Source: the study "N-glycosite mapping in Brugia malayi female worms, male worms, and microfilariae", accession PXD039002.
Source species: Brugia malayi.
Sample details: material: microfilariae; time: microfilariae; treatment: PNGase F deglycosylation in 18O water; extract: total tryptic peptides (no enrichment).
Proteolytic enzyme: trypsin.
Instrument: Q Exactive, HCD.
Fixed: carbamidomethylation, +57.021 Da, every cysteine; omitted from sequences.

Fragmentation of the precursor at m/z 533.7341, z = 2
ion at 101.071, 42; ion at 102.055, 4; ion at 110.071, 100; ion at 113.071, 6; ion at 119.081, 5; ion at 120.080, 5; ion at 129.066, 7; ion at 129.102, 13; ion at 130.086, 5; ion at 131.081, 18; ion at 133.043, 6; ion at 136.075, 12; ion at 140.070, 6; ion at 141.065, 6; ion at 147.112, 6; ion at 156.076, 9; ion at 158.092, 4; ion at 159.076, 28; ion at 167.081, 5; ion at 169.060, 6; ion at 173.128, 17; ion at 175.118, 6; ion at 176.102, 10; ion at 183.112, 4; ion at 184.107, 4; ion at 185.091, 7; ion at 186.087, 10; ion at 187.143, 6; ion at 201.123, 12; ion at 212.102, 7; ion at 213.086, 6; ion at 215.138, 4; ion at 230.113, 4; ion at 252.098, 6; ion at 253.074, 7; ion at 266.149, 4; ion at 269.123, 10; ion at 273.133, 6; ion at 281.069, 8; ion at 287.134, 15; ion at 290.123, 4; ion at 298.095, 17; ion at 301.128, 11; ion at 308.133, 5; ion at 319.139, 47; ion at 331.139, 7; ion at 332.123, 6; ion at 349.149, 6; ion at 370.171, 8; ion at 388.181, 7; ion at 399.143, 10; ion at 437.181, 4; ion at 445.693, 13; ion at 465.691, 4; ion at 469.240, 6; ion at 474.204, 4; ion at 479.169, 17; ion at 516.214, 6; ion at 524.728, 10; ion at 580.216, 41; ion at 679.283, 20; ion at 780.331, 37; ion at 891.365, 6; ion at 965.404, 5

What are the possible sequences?
TGQTVTCHY [99%]

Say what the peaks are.
y2 +HY at 319.139 | y3 +C at 479.169 | y4 +T at 580.216 | y5 +V at 679.283 | y6 +T at 780.331 | y8 +GQ at 965.404 | b2 +TG at 159.076 | b3 +Q at 287.134 | b4 +T at 388.181 | y2-H2O at 301.128 | y5-H2O++ at 331.139 | y7-NH3 at 891.365 | y7-H2O++ at 445.693 | y8-H2O++ at 474.204 | b2-H2O at 141.065 | b3-H2O at 269.123 | b4-H2O at 370.171 | b5-H2O at 469.240 | a2 at 131.081 | parent-H2O++ at 524.728 | int. GQ-CO at 158.092 | int. TV-CO at 173.128 | int. TV-H2O at 183.112 | int. GQ at 186.087 | int. TV at 201.123 | int. QT-H2O at 212.102 | int. QT at 230.113 | int. CH at 298.095 | int. TCH at 399.143 | imm(Q) at 101.071 | imm(H) at 110.071 | imm(C(cam)) at 133.043 | imm(Y) at 136.075

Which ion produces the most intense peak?
The peak at m/z 110.071 belongs to imm(H), i.e. the immonium ion of histidine.

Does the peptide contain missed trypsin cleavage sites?
No missed sites.

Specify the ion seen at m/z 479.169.
m/z 479.169 is assigned as y3, that is, the last 3 residues (CHY), charge 1+.